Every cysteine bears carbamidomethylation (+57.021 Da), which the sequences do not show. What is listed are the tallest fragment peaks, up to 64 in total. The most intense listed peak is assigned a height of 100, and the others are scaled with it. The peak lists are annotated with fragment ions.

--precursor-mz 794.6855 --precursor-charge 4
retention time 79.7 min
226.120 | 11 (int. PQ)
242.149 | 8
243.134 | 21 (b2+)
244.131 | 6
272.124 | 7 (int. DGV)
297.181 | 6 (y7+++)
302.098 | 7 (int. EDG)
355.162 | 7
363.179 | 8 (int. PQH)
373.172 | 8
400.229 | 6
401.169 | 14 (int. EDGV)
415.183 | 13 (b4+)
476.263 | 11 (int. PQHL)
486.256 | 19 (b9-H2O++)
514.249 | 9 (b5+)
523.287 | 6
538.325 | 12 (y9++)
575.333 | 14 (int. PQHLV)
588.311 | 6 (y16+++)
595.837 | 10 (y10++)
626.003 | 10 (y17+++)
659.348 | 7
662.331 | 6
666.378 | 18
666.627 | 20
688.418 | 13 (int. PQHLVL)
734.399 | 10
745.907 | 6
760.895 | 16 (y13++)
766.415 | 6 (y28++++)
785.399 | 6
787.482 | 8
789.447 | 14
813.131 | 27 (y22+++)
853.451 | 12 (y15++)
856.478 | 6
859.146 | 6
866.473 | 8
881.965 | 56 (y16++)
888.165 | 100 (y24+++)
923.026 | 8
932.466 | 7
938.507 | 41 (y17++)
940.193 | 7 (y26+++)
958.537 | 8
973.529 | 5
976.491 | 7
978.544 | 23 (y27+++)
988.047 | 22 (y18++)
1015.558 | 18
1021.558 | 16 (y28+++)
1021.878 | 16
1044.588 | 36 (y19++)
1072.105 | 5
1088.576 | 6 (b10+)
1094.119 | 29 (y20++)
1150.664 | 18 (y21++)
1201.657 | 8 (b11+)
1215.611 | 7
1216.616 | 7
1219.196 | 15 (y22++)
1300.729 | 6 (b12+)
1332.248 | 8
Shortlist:
* IEDGVPQHLVLVLGGKSQDDVSRFAQVIR (0.99)
Modified residues: none | Chemical formula: C140H231N41O43 | Calculated monoisotopic mass: 3174.7149 Da | Precursor error: -0.6 ppm | Backbone bonds with an ion: 17 of 28 | Protein match: Collagen alpha-3(VI) chain (COL6A3, P12111) | Precursor neutral mass: 3174.713 Da | Order taken from the database: P6-Q7, G15-K16, S17-D19, V21-S22, R23-R29

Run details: Taxonomy: Homo sapiens. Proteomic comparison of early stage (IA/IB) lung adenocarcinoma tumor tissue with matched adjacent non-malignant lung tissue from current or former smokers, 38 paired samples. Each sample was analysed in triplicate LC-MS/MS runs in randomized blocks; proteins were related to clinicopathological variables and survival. Experimental condition: material: lung tissue; clinical group: adjacent non-malignant lung tissue; method: nanoLC-MS/MS, Q Exactive Plus, data-dependent, label-free. The protein sample was treated with trypsin for digestion. Fragmented by HCD.